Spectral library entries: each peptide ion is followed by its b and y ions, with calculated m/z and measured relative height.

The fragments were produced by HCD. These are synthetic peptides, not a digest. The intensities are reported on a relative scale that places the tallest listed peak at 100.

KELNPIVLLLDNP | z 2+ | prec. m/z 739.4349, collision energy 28
Mz 116.071 Int 83.8 (y1+)
Mz 230.114 Int 37.6 (y2+)
Mz 345.140 Int 14.9 (y3+)
Mz 371.229 Int 8.4 (b3+)
Mz 397.742 Int 33.9 (b7++)
Mz 454.284 Int 49.5 (b8++)
Mz 458.225 Int 7.6 (y4+)
Mz 485.272 Int 13.7 (b4+)
Mz 510.826 Int 42.2 (b9++)
Mz 567.368 Int 10.4 (b10++)
Mz 571.309 Int 7.7 (y5+)
Mz 582.325 Int 6.3 (b5+)
Mz 681.903 Int 5.8 (b12++)
Mz 684.393 Int 5.2 (y6+)
Mz 695.409 Int 25.5 (b6+)
Mz 794.477 Int 78.1 (b7+)
Mz 907.561 Int 97.2 (b8+)
Mz 1020.645 Int 100.0 (b9+)
Mz 1133.729 Int 25.2 (b10+)
Mz 1248.756 Int 44.4 (b11+)
Mz 1362.799 Int 17.8 (b12+)

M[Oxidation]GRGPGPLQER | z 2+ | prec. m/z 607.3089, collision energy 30
Mz 175.119 Int 100.0 (y1+)
Mz 205.064 Int 6.1 (b2+)
Mz 304.162 Int 40.5 (y2+)
Mz 335.160 Int 10.2 (b7++)
Mz 361.165 Int 9.0 (b3+)
Mz 398.719 Int 11.5 (y7++)
Mz 533.791 Int 7.9 (y10++)
Mz 642.357 Int 7.9 (y5+)
Mz 782.398 Int 10.0 (b8+)
Mz 796.431 Int 39.7 (y7+)
Mz 853.453 Int 73.0 (y8+)
Mz 910.456 Int 13.4 (b9+)
Mz 1039.499 Int 46.7 (b10+)

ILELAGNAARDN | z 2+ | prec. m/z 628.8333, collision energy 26
Mz 133.061 Int 2.3 (y1+)
Mz 227.175 Int 65.3 (b2+)
Mz 248.088 Int 3.9 (y2+)
Mz 330.657 Int 0.3 (y6++)
Mz 356.218 Int 72.6 (b3+)
Mz 359.167 Int 0.5 (y7++)
Mz 394.686 Int 2.3 (y8++)
Mz 404.189 Int 10.7 (y3+)
Mz 451.228 Int 4.4 (y9++)
Mz 469.302 Int 15.1 (b4+)
Mz 475.226 Int 19.3 (y4+)
Mz 505.293 Int 1.5 (b10++)
Mz 515.749 Int 8.5 (y10++)
Mz 540.339 Int 11.9 (b5+)
Mz 546.263 Int 16.3 (y5+)
Mz 562.807 Int 1.8 (b11++)
Mz 572.291 Int 5.9 (y11++)
Mz 597.361 Int 2.1 (b6+)
Mz 660.306 Int 15.3 (y6+)
Mz 711.404 Int 1.4 (b7+)
Mz 717.327 Int 100.0 (y7+)
Mz 782.441 Int 2.9 (b8+)
Mz 788.365 Int 85.8 (y8+)
Mz 853.478 Int 1.0 (b9+)
Mz 901.449 Int 44.3 (y9+)
Mz 1009.579 Int 3.1 (b10+)
Mz 1030.491 Int 54.9 (y10+)
Mz 1124.606 Int 1.1 (b11+)
Mz 1143.575 Int 6.4 (y11+)

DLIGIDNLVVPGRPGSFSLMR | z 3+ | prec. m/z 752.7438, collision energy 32
Mz 175.119 Int 10.1 (y1+)
Mz 229.118 Int 33.6 (b2+)
Mz 342.202 Int 6.8 (b3+)
Mz 399.224 Int 15.7 (b4+)
Mz 512.308 Int 1.7 (b5+)
Mz 554.290 Int 1.0 (y10++)
Mz 602.816 Int 45.4 (y11++)
Mz 652.351 Int 33.8 (y12++)
Mz 653.344 Int 5.3 (y5+)
Mz 701.885 Int 46.9 (y13++)
Mz 741.378 Int 1.2 (b7+)
Mz 758.427 Int 13.0 (y14++)
Mz 758.928 Int 10.6 (b15++)
Mz 797.397 Int 0.9 (y7+)
Mz 815.448 Int 35.0 (y15++)
Mz 854.462 Int 2.2 (b8+)
Mz 872.962 Int 59.3 (y16++)
Mz 894.450 Int 8.7 (y8+)
Mz 929.504 Int 14.9 (y17++)
Mz 958.015 Int 100.0 (y18++)
Mz 1014.557 Int 15.7 (y19++)
Mz 1204.625 Int 1.9 (y11+)
Mz 1303.694 Int 1.1 (y12+)

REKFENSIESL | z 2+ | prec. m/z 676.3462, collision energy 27
Mz 132.102 Int 29.3 (y1+)
Mz 219.134 Int 62.1 (y2+)
Mz 286.151 Int 8.7 (b2+)
Mz 345.682 Int 1.3 (b5++)
Mz 348.177 Int 23.5 (y3+)
Mz 402.704 Int 4.3 (b6++)
Mz 414.246 Int 10.2 (b3+)
Mz 446.220 Int 18.0 (b7++)
Mz 461.261 Int 3.7 (y4+)
Mz 502.762 Int 28.8 (b8++)
Mz 548.293 Int 2.3 (y5+)
Mz 561.314 Int 10.4 (b4+)
Mz 567.283 Int 100.0 (b9++)
Mz 610.799 Int 67.3 (b10++)
Mz 690.357 Int 20.9 (b5+)
Mz 791.378 Int 1.6 (y7+)
Mz 804.400 Int 14.3 (b6+)
Mz 891.432 Int 15.5 (b7+)
Mz 938.447 Int 0.9 (y8+)
Mz 1004.516 Int 48.8 (b8+)
Mz 1066.542 Int 1.4 (y9+)
Mz 1133.559 Int 32.2 (b9+)
Mz 1220.591 Int 2.9 (b10+)

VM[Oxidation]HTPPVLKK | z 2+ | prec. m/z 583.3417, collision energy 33
Mz 147.113 Int 40.7 (y1+)
Mz 247.111 Int 12.4 (b2+)
Mz 275.208 Int 12.3 (y2+)
Mz 384.170 Int 8.4 (b3+)
Mz 388.292 Int 8.2 (y3+)
Mz 460.290 Int 27.6 (y8++)
Mz 485.218 Int 29.2 (b4+)
Mz 533.807 Int 11.8 (y9++)
Mz 584.413 Int 8.2 (y5+)
Mz 681.466 Int 100.0 (y6+)
Mz 782.513 Int 33.2 (y7+)
Mz 919.572 Int 32.4 (y8+)